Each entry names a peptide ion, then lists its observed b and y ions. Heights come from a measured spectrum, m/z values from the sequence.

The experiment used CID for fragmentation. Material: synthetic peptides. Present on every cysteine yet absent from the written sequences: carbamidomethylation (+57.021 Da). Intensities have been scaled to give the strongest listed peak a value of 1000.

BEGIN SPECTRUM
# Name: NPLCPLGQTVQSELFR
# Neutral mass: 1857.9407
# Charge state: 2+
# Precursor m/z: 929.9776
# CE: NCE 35
Peak m/z	Int.	Annotation
322.187	21	y2
325.187	64	b3
435.271	38	y3
485.218	162	b4
490.264	1	y8^2+
554.293	4	y9^2+
564.314	28	y4
582.270	11	b5
639.346	8	y11^2+
651.346	114	y5
687.872	178	y12^2+
695.354	47	b6
752.376	24	b7
767.888	269	y13^2+
779.405	115	y6
824.430	72	y14^2+
872.956	315	y15^2+
878.473	74	y7
880.435	49	b8
979.521	141	y8
981.482	20	b9
1080.551	39	b10
1107.579	76	y9
1164.601	234	y10
1208.609	37	b11
1277.685	34	y11
1295.641	16	b12
1374.738	1000	y12
1424.684	21	b13
1534.768	289	y13
1537.768	23	b14
1647.852	19	y14
1684.836	17	b15
END SPECTRUM

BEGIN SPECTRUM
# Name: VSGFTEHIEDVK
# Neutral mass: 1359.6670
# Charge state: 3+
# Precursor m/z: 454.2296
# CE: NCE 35
Peak m/z	Int.	Annotation
147.113	77	y1
181.108	22	y3^2+
187.108	981	b2
244.129	65	b3
245.629	25	y4^2+
246.181	647	y2
302.171	35	y5^2+
361.208	110	y3
370.701	155	y6^2+
379.677	99	b7^2+
391.198	83	b4
435.222	200	y7^2+
436.219	606	b8^2+
485.746	551	y8^2+
490.251	107	y4
492.245	35	b5
500.740	31	b9^2+
558.254	1000	b10^2+
587.791	180	y10^2+
603.335	133	y5
621.288	31	b6
740.394	73	y6
758.347	26	b7
869.436	31	y7
871.431	10	b8
970.484	31	y8
1000.473	5	b9
1115.500	42	b10
1117.552	5	y9
END SPECTRUM

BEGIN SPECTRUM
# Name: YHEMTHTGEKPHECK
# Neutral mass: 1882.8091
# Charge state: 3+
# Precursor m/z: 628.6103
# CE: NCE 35
Peak m/z	Int.	Annotation
281.110	46	b4^2+
301.130	715	b2
307.143	239	y2
331.634	31	b5^2+
400.163	147	b6^2+
430.172	187	b3
436.186	176	y3
464.221	70	y7^2+
492.732	112	y8^2+
543.256	113	y9^2+
561.213	219	b4
607.767	580	b10^2+
611.785	1000	y10^2+
662.260	122	b5
662.309	122	y11^2+
670.298	180	y5
724.822	83	b12^2+
727.829	461	y12^2+
789.344	538	b13^2+
792.351	716	y13^2+
798.393	76	y6
799.319	214	b6
860.880	96	y14^2+
869.359	266	b14^2+
927.435	54	y7
1086.431	53	b9
1214.526	89	b10
END SPECTRUM

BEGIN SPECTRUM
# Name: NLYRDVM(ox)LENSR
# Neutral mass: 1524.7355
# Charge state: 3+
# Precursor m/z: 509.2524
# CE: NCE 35
Peak m/z	Int.	Annotation
175.119	4	y1
228.134	82	b2
253.122	1	y4^2+
262.151	6	y2
274.153	2	b4^2+
309.664	21	y5^2+
331.666	2	b5^2+
376.194	51	y3
381.201	26	b6^2+
383.182	65	y6^2+
391.198	16	b3
432.716	26	y7^2+
454.718	79	b7^2+
490.229	17	y8^2+
505.237	33	y4
511.260	1	b8^2+
547.299	3	b4
568.280	67	y9^2+
575.782	19	b9^2+
618.321	119	y5
632.803	6	b10^2+
649.812	1000	y10^2+
662.326	19	b5
706.354	27	y11^2+
761.394	27	b6
765.356	37	y6
864.424	1	y7
908.429	12	b7
1021.514	2	b8
1135.552	1	y9
END SPECTRUM

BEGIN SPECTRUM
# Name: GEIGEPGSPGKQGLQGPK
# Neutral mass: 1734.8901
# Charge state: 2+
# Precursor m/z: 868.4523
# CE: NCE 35
Peak m/z	Int.	Annotation
244.166	4	y2
300.155	23	b3
301.187	41	y3
357.177	12	b4
429.246	23	y4
456.767	3	y9^2+
486.219	36	b5
505.251	74	b11^2+
505.293	74	y10^2+
542.330	14	y5
548.809	32	y11^2+
569.280	2	b12^2+
577.320	8	y12^2+
583.272	6	b6
599.351	70	y6
625.846	1000	y13^2+
640.294	16	b7
690.367	25	y14^2+
718.878	140	y15^2+
727.326	175	b8
727.410	175	y7
746.873	3	b16^2+
775.420	329	y16^2+
795.400	1	b17^2+
824.378	10	b9
855.505	21	y8
881.400	8	b10
912.526	40	y9
1009.495	506	b11
1009.579	506	y10
1096.611	55	y11
1137.553	19	b12
1153.632	46	y12
1194.575	6	b13
1250.685	631	y13
1307.659	25	b14
1379.728	9	y14
1435.718	49	b15
1436.749	37	y15
1492.739	23	b16
1589.792	1	b17
END SPECTRUM

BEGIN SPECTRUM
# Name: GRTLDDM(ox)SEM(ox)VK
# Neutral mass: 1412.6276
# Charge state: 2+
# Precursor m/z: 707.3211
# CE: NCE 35
Peak m/z	Int.	Annotation
214.130	7	b2
246.181	32	y2
315.178	7	b3
393.217	124	y3
403.179	3	b7^2+
428.262	42	b4
446.695	2	b8^2+
493.694	8	y8^2+
511.216	12	b9^2+
522.259	24	y4
543.289	1000	b5
550.236	6	y9^2+
584.734	84	b10^2+
609.291	27	y5
634.268	82	b11^2+
658.315	846	b6
678.810	15	y11^2+
756.327	479	y6
805.351	74	b7
871.354	647	y7
892.383	52	b8
986.381	50	y8
1021.425	183	b9
1099.465	39	y9
1168.461	141	b10
1200.512	54	y10
1267.529	221	b11
END SPECTRUM

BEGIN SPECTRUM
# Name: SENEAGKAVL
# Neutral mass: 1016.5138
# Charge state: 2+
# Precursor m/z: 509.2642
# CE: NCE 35
Peak m/z	Int.	Annotation
217.082	71	b2
231.170	71	y2
244.166	27	y5^2+
302.207	23	y3
331.125	16	b3
344.205	2	y7^2+
358.664	1	b7^2+
394.183	91	b8^2+
401.227	97	y8^2+
443.717	1000	b9^2+
460.167	117	b4
465.748	2	y9^2+
487.324	172	y5
531.205	78	b5
558.361	155	y6
588.226	25	b6
687.404	46	y7
716.321	99	b7
787.358	294	b8
801.446	146	y8
886.427	718	b9
END SPECTRUM